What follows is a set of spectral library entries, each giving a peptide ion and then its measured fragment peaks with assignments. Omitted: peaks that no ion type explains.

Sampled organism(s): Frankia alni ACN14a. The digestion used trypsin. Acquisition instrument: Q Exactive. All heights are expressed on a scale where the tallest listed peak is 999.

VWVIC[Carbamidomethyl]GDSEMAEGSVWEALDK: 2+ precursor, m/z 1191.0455
258.161   181 a2
262.140   109 y2
274.122   54 int. IC[Carbamidomethyl]
286.155   999 b2
333.086   84 int. C[Carbamidomethyl]GD
373.188   52 int. VIC[Carbamidomethyl]
375.224   84 y3
385.223   554 b3
399.241   36 int. WVI
446.262   182 y4
498.310   60 b4
557.300   30 y5-H2O
575.305   129 y5
658.340   43 b5
761.385   287 y6
830.379   39 b7
860.454   80 y7
1004.506   295 y9
1028.453   26 b9-H2O
1046.467   32 b9
1115.541   38 y10-H2O
1133.545   191 y10
1177.500   28 b10
1204.586   249 y11
1335.626   194 y12
1464.665   93 y13
1551.701   167 y14
1666.729   65 y15
1705.723   30 y16-H2O
1723.754   256 y16
1865.782   35 y17-H2O
1866.765   57 y17-NH3
1883.790   279 y17
1996.868   141 y18
2095.923   51 y19
Estimated probability: 0.99